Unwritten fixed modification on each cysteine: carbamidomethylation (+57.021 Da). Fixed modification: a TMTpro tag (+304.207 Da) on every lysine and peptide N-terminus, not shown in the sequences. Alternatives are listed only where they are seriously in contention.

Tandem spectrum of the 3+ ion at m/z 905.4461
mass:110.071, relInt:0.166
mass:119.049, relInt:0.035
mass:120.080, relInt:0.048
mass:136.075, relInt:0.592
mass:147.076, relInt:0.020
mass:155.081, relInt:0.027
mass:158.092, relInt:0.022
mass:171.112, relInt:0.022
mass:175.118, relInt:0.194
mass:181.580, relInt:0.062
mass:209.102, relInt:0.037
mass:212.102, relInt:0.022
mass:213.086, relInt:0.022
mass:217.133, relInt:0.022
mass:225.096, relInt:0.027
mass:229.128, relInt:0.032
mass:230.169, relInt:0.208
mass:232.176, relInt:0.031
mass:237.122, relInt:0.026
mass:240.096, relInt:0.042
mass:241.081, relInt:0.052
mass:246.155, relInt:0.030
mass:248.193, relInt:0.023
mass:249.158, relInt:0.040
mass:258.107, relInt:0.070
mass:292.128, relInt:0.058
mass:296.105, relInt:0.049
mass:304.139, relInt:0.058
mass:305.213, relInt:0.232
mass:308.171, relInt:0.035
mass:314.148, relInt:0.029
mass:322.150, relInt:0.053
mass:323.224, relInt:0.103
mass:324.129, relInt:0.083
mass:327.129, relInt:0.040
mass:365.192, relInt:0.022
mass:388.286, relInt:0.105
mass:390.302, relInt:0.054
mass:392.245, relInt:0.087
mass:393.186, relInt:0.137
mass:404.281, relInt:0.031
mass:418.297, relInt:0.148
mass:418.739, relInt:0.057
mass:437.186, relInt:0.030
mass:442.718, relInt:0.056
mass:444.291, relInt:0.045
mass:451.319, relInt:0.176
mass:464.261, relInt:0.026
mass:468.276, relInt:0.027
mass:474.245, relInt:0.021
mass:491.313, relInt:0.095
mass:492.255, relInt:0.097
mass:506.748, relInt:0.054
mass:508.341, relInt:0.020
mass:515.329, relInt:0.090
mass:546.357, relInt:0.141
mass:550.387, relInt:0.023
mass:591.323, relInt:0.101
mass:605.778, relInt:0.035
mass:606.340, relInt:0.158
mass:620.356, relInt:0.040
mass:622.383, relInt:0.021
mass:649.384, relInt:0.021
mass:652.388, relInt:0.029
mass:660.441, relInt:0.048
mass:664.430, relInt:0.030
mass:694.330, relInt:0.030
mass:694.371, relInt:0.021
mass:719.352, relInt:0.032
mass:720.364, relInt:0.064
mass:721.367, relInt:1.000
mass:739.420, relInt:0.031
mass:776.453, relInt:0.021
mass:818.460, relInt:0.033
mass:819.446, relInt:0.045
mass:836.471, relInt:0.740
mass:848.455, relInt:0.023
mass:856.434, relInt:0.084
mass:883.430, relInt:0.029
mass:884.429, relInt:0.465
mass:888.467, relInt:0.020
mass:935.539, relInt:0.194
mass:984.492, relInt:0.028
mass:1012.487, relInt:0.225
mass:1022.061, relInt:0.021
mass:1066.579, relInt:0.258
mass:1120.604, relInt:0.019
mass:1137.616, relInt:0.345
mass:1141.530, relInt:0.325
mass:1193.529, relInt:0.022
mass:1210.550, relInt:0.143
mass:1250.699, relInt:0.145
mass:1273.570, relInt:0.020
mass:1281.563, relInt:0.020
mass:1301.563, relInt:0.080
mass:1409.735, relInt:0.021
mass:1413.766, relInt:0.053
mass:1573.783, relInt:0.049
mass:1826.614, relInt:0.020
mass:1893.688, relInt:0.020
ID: SVDDYQECYLAMVPSHAVVAR - 99%
Formula: C112[13C]7H185N29[15N]2O37S2
Theoretical neutral mass: 2713.3165 Da
Mass error: +0.0 ppm
Explained intensity: 73%
Cleavages seen: 19 of 20
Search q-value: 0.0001
Measured neutral mass: 2713.316 Da
Fragment ions: 110.071 imm. H | 136.075 imm. Y | 158.092 y1-NH3+ | 171.112 AV internal | 175.118 y1+ | 209.102 HA internal | 225.096 SH internal | 229.128 y2-NH3+ | 240.096 QE-H2O internal | 246.155 y2+ | 258.107 QE internal | 292.128 YQ internal | 304.139 PSH-H2O internal | 305.213 intact tag | 308.171 HAV internal | 322.150 PSH internal | 392.245 b1+ | 393.186 PSHA internal | 418.739 y8++ | 437.186 CYL internal | 444.291 y4+ | 468.276 y9++ | 491.313 b2+ | 492.255 PSHAV internal | 515.329 y5+ | 591.323 PSHAVV internal | 606.340 b3+ | 652.388 y6+ | 721.367 b4+ | 739.420 y7+ | 818.460 y8-H2O+ | 819.446 y8-NH3+ | 836.471 y8+ | 856.434 a5+ | 884.429 b5+ | 935.539 y9+ | 984.492 a6+ | 1012.487 b6+ | 1066.579 y10+ | 1137.616 y11+ | 1141.530 b7+ | 1250.699 y12+ | 1273.570 a8+ | 1301.563 b8+ | 1413.766 y13+ | 1573.783 y14+

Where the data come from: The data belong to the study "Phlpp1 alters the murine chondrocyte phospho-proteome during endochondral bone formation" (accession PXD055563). Organism of origin: Mus musculus. Sample conditions: material: chondrocytes; extract: total protein (unenriched); fraction: 12. Proteolysis was carried out with trypsin. MS/MS acquired on Orbitrap Fusion Lumos.